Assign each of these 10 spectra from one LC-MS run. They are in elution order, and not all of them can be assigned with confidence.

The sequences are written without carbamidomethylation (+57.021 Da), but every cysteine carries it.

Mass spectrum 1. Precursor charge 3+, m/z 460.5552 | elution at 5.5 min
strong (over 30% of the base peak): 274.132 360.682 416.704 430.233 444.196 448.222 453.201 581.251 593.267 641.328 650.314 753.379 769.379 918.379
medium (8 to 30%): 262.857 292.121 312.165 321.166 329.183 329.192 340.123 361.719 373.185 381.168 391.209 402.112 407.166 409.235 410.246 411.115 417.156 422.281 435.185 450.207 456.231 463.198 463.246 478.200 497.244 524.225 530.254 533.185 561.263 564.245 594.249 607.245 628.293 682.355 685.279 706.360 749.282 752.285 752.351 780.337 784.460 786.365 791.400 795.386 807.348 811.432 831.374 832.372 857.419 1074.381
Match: HSLDASQGT(-18.01)ATGPR (low, 40%)
Peaks accounted for: {"y7 2+": 321.17, "y4": 430.23, "b4": 453.20, "y7": 641.33, "y8-NH3": 752.35, "y8": 769.38}

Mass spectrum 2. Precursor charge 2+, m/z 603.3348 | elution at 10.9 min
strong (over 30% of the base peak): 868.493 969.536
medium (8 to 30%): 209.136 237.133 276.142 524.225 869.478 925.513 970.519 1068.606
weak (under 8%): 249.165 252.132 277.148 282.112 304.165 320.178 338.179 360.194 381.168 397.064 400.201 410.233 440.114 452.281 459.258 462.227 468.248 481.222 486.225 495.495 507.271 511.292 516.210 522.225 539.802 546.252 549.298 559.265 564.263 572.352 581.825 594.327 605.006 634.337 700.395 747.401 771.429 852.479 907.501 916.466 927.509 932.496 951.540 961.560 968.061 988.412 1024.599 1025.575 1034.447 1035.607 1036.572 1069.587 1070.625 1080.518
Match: HVTPAQIVNAR (very high, 99%)
Backbone bonds with an ion: 8 of 10
Peaks accounted for: {"a2": 209.14, "b2": 237.13, "b3": 338.18, "y3": 360.19, "internal PAQI": 410.23, "y4": 459.26, "b10-H2O 2+": 507.27, "y5": 572.35, "p-H2O 2+": 594.33, "b6": 634.34, "y6": 700.40, "b7": 747.40, "y7": 771.43, "y8": 868.49, "y9-H2O": 951.54, "y9": 969.54, "y10": 1068.61}

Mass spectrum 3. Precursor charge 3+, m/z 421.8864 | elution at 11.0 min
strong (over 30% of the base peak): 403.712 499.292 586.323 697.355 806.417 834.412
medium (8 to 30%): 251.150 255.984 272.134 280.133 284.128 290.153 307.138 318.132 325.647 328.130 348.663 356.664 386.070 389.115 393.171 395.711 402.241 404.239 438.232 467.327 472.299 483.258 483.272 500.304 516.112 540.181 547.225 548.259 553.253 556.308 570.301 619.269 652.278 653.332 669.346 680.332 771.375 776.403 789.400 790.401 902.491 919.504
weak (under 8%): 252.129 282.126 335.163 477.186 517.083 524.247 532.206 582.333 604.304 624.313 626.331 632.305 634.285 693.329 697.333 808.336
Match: LACIHT(-18.01)SPLNR (low, 45%) / LACIHT(-18.01)SPINR (low, 45%)
Peaks accounted for (top candidate): {"y2-NH3": 272.13, "y3": 402.24, "y7 2+": 403.71, "y4": 499.29, "y5": 586.32, "y7": 806.42, "y8": 919.50}

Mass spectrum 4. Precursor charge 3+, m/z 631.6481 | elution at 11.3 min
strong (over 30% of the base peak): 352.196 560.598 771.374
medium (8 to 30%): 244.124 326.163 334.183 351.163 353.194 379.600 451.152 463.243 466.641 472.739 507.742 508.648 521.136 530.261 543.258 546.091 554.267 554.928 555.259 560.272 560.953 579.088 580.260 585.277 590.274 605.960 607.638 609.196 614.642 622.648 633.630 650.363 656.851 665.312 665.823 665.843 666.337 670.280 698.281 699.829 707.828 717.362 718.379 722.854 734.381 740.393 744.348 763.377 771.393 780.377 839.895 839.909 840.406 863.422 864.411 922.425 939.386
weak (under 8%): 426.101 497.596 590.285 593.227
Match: TLHPDLGT(-18.01)DKDKEQWK (very low, 15%) / TLHPDLGTDKD(-18.01)KEQWK (very low, 10%) / TLHPDLGTD(-18.01)KDKEQWK (very low, 10%)
Peaks accounted for (top candidate): {"b3-H2O": 334.18, "b3": 352.20, "y7-NH3 2+": 472.74, "y8-NH3 2+": 530.26, "y14 3+": 560.27, "y4": 590.29, "y5": 718.38, "y12 2+": 722.85, "b7": 734.38, "y13 2+": 771.37, "y14 2+": 839.91}

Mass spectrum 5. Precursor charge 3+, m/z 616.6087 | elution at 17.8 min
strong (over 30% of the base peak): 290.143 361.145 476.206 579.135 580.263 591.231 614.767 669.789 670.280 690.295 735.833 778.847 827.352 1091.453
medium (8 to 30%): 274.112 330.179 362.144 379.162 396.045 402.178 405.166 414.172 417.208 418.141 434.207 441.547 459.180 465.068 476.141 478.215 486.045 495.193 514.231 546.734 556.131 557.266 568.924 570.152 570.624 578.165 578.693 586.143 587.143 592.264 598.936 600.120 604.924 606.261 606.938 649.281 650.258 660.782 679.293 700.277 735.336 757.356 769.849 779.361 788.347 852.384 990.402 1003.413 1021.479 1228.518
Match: GSFSIQHTYHVDAN(+0.98)DR (very high, 99%)
Backbone bonds with an ion: 12 of 15
Peaks accounted for: {"b3-H2O": 274.11, "y2": 290.14, "b4-H2O": 361.15, "b4": 379.16, "y3": 405.17, "y4-NH3": 459.18, "y4": 476.21, "y5": 591.23, "y10-NH3 2+": 606.26, "y10 2+": 614.77, "y11-H2O 2+": 669.79, "y11-NH3 2+": 670.28, "y6": 690.30, "y12 2+": 735.34, "b7": 757.36, "y13-H2O 2+": 769.85, "y13 2+": 778.85, "y7": 827.35, "y14 2+": 852.38, "y8": 990.40, "b9": 1021.48, "y9": 1091.45, "y10": 1228.52}

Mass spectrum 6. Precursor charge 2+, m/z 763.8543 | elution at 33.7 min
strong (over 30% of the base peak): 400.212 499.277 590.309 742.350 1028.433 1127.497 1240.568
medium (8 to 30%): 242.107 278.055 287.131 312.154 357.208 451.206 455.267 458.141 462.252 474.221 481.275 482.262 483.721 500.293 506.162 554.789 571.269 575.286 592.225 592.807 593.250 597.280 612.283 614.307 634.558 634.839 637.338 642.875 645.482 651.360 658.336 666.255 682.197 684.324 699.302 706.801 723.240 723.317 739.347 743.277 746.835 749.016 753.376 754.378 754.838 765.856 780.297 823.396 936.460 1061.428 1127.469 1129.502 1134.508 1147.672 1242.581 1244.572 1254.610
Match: DK(+43.01)LVDCYQDISK (moderate, 70%) / (+43.01)-DKLVDCYQDISK (very low, 20%)
Peaks accounted for (top candidate): {"b2": 287.13, "b3": 400.21, "y4": 462.25, "b4-H2O": 481.28, "b4-NH3": 482.26, "b4": 499.28, "y5": 590.31, "b5-NH3": 597.28, "y10-NH3 2+": 612.28, "b5": 614.31, "y6": 753.38, "p-H2O 2+": 754.84, "y8": 1028.43, "y9": 1127.50, "y10": 1240.57}

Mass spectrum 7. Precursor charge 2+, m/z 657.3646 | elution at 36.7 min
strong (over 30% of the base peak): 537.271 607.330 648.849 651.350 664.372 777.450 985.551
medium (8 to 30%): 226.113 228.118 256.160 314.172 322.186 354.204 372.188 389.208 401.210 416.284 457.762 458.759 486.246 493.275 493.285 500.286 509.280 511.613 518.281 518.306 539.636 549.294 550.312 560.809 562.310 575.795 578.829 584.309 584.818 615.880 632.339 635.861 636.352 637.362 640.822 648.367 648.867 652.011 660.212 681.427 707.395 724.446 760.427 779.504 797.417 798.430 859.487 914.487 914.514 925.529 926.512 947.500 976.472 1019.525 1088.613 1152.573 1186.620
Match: TGGIAHLFKQNK (very high, 99%)
Backbone bonds with an ion: 7 of 11
Peaks accounted for: {"internal IAH": 322.19, "y3-NH3": 372.19, "y3": 389.21, "y7 2+": 457.76, "y8 2+": 493.29, "y4-NH3": 500.29, "a6": 509.28, "b10-H2O 2+": 518.28, "b6": 537.27, "b11-NH3 2+": 575.80, "b11 2+": 584.31, "b7-H2O": 632.34, "p-H2O 2+": 648.37, "p-NH3 2+": 648.85, "p-H2O 2+ isotope": 648.87, "y5": 664.37, "y6-NH3": 760.43, "y6": 777.45, "b8": 797.42, "y7": 914.51, "b9": 925.53, "y8": 985.55}

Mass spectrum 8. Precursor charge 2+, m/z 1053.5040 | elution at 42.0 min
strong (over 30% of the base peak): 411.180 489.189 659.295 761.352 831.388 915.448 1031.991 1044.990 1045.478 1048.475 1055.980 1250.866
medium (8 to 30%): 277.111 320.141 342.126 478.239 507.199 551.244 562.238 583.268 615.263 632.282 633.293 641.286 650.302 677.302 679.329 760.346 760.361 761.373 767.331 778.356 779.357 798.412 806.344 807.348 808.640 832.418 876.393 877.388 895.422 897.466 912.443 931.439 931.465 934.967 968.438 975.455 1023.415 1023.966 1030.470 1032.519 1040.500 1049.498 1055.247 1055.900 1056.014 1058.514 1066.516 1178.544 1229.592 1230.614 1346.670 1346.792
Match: EFTEAVEAK(+43.01)QVAQQEAER (very low, 30%)
Peaks accounted for: {"b2": 277.11, "b4-H2O": 489.19, "b4": 507.20, "y5-NH3": 615.26, "b6-H2O": 659.30, "b6": 677.30, "y6": 760.36, "a7": 778.36, "b7": 806.34, "y7": 831.39, "b8": 877.39, "y8-H2O": 912.44, "y16 2+": 915.45, "b9-H2O": 1030.47, "y9-H2O": 1040.50, "p-NH3 2+": 1044.99, "b9": 1048.48, "y9": 1058.51, "y10": 1229.59, "b12": 1346.67}

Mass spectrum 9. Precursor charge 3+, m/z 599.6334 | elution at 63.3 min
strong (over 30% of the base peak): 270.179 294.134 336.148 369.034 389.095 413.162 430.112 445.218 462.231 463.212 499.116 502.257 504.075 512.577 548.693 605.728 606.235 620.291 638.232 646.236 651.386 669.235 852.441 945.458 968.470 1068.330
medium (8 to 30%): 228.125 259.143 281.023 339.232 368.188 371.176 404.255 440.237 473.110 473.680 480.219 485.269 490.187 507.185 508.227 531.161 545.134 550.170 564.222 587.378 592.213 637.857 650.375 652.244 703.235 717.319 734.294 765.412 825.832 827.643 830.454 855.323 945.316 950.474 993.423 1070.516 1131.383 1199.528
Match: NITGVLMTDSDFVSAVK (moderate, 75%)
Peaks accounted for: {"b4-H2O": 368.19, "y4": 404.26, "b5": 485.27, "y6": 650.38, "y7": 765.41, "b8": 830.45, "y8": 852.44, "b9": 945.46}

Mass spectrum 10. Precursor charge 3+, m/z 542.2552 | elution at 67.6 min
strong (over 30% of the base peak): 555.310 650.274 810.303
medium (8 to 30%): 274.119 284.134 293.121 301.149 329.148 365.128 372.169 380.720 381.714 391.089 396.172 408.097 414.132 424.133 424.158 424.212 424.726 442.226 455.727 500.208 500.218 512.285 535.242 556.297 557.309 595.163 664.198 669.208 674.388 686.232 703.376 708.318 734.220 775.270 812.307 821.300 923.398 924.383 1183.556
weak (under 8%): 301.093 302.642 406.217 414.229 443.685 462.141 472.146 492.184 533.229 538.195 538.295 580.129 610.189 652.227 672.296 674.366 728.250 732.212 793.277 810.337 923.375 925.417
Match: PGSSILFLCDMQEK (high, 90%)
Backbone bonds with an ion: 7 of 13
Peaks accounted for: {"a4": 301.15, "b4": 329.15, "a5": 414.23, "b5-H2O": 424.21, "b5": 442.23, "y4": 535.24, "b6": 555.31, "y5": 650.27, "y6-NH3": 793.28, "y6": 810.30, "y7": 923.40, "y9": 1183.56}

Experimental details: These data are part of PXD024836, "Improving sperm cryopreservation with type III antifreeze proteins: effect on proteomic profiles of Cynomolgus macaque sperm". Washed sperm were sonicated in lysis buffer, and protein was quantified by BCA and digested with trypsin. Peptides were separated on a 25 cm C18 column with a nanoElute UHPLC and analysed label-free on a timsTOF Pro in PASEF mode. Sample details: organism: Macaca fascicularis; material: sperm. enzyme=trypsin. These spectra were measured on timsTOF Pro.